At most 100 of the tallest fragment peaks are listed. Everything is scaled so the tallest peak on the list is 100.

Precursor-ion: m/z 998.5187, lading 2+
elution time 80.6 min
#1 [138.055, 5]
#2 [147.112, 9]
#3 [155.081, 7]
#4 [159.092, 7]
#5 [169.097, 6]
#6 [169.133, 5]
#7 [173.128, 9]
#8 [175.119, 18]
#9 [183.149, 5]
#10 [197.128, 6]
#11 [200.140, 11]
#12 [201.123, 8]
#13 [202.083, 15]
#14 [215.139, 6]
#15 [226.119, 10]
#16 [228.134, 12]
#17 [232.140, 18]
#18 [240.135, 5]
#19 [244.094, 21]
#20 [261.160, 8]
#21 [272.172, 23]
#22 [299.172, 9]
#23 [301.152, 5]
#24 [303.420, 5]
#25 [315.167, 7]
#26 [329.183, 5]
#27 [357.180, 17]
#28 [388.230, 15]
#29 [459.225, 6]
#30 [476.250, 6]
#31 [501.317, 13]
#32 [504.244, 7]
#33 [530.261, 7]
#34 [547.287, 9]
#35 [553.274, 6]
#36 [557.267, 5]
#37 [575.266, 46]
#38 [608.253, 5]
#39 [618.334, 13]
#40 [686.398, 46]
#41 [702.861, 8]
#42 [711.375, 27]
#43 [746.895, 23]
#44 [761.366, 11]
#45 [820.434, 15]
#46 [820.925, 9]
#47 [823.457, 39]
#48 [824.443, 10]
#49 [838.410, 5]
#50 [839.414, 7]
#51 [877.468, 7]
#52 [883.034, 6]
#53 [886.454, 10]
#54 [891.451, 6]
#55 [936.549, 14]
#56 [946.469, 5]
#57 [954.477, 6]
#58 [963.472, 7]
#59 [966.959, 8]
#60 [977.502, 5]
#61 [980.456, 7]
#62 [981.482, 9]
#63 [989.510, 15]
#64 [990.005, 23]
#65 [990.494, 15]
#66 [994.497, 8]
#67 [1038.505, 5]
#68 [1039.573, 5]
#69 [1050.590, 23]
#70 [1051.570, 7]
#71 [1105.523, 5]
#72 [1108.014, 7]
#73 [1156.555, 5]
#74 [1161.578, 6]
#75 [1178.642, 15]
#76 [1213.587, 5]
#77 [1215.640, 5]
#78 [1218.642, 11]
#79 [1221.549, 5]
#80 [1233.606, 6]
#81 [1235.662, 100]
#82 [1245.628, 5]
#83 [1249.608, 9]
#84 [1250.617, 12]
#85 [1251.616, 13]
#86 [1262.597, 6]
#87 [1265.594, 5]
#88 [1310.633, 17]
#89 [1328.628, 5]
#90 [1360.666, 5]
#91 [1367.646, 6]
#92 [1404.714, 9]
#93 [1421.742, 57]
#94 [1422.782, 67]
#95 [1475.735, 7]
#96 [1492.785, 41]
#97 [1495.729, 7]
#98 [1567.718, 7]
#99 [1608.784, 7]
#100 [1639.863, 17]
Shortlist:
  GGELFAWGQNLHGQLGVGR | confident
Modifications: none
Theoretical neutral mass: 1995.0075 Da
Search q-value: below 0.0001
Source protein: E3 ISG15--protein ligase HERC5 (HERC5, Q9UII4)
Position in protein: 156-174
Taxon: Homo sapiens
Neutral mass: 1995.023 Da
Fragment annotation:
159.09 → immonium W
175.12 → y1
200.14 → int NL-CO
228.13 → int NL
232.14 → y2
244.09 → b3
261.16 → int LF
299.17 → int GQL
329.18 → a4
357.18 → b4
388.23 → y4
476.25 → a5
501.32 → y5
504.24 → b5
557.27 → b6-H2O
618.33 → y12++
686.40 → y7
702.86 → y13-NH3++
711.38 → y13++
746.90 → y14++
761.37 → b7
820.43 → y15++
823.46 → y8
936.55 → y9
989.51 → precursor-H2O++
990.01 → precursor-NH3++
1050.59 → y10
1156.56 → b11-NH3
1178.64 → y11
1218.64 → y12-NH3
1235.66 → y12
1310.63 → b12
1367.65 → b13
1404.71 → y13-NH3
1421.74 → y13
1475.74 → y14-NH3
1492.79 → y14
1495.73 → b14
1608.78 → b15
1639.86 → y15

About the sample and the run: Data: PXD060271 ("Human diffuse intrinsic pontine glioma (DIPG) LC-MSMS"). The biological source of the sample is Homo sapiens. The peptides come from proteins digested with trypsin. Instrument = Q Exactive HF; fragmentation = HCD.